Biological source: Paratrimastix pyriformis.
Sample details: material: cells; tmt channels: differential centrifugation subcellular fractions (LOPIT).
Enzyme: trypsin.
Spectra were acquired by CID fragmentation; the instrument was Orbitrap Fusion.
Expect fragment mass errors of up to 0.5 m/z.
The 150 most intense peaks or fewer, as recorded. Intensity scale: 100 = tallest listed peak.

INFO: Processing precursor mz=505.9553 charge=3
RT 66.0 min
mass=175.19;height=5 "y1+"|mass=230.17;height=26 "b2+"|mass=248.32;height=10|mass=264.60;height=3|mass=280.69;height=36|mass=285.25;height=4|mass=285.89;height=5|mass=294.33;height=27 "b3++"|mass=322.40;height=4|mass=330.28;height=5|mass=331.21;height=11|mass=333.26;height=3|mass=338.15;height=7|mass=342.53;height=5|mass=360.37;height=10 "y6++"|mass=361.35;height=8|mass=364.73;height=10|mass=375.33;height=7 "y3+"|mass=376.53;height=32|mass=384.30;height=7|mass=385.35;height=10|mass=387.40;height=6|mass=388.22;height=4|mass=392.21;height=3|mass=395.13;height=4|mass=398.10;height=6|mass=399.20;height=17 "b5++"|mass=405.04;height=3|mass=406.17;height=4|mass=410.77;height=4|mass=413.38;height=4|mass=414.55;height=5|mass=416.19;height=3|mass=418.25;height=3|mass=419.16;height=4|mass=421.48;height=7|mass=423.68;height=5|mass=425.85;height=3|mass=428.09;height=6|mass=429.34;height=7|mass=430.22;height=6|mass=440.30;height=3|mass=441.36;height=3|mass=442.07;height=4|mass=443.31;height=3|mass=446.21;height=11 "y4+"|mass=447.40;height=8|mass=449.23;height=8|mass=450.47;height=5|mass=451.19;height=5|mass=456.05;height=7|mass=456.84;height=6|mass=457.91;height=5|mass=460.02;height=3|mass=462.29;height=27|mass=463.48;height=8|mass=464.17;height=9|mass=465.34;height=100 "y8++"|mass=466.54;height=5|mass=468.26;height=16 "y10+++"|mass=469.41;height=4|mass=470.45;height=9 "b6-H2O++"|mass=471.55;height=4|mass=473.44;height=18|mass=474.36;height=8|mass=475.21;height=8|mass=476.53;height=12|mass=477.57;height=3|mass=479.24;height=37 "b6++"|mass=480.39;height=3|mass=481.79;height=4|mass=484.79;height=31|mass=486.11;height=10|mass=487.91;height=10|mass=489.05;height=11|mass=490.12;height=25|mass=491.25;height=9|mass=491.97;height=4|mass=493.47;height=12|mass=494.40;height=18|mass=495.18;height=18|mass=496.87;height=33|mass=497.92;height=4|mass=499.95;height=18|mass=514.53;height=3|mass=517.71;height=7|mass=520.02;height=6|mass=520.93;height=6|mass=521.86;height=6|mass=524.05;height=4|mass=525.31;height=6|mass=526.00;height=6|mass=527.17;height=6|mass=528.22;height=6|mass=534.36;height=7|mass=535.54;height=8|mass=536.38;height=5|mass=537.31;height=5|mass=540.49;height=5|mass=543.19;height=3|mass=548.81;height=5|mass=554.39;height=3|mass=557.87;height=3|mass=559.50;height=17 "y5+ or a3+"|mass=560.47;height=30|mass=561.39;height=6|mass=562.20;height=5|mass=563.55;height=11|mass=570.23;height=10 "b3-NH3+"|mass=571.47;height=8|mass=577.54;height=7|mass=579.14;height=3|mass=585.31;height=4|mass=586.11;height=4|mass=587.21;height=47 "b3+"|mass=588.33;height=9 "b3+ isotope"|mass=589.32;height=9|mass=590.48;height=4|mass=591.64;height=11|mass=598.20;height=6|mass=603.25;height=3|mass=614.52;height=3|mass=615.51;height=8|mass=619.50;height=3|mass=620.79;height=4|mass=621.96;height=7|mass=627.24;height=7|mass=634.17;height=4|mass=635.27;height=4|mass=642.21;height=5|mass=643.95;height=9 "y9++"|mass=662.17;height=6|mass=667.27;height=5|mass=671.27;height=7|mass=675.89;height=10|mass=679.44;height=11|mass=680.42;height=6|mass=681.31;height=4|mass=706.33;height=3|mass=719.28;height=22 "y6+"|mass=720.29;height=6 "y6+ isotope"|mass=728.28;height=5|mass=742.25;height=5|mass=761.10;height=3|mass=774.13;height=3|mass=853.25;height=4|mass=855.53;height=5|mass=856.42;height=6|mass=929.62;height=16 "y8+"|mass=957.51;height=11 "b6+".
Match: NDK[+229.1629]PIC[+57.0215]LATVR
Assignment confidence: 99%
Lower-ranked matches: none found
Modified residues: a TMT 6/10/11-plex tag on K3 and carbamidomethylation on C6; Source protein: Palmitoyltransferase (PAPYR_4194, A0ABQ8UQ12); Residues: 551-561; Neutral mass: 1514.844 Da; Stretches of unproven order: P4-I5, T9-V10